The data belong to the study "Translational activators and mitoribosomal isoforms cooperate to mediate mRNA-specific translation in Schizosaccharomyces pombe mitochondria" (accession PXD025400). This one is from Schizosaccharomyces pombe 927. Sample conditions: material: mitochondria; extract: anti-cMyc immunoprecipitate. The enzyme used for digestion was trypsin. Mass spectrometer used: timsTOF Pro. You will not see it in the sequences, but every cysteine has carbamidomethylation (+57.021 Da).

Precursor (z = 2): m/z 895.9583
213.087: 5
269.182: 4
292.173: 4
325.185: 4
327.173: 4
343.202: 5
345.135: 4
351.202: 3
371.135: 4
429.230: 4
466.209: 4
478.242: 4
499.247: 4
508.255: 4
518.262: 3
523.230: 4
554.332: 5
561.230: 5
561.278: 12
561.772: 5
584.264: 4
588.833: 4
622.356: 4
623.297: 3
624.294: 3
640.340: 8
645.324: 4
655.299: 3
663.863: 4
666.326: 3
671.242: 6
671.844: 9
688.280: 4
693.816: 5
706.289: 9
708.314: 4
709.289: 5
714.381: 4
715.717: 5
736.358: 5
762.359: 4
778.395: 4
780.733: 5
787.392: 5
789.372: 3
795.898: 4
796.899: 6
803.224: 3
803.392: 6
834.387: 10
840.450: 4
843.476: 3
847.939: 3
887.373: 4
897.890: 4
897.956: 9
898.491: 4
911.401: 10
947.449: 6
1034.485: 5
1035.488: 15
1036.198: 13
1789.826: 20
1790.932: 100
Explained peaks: 640.340 (b_6-H2O+), 688.280 (y_6-H2O+), 706.289 (y_6+), 787.392 (y_14-NH3++), 795.898 (y_14++), 834.387 (y_7+), 947.449 (y_8+), 1034.485 (y_9+)
Putative peptide: TVNTELVSLKEDADEK
Estimated probability: 90%
Calculated mass: 1789.8945 Da
Mass error: +4.2 ppm
Intensity explained: 12%
Protein: Enoyl-[acyl-carrier-protein] reductase, mitochondrial (etr1, Q10488)
Residues whose order the peaks leave open: T1-V2, N3-V7, E11-K16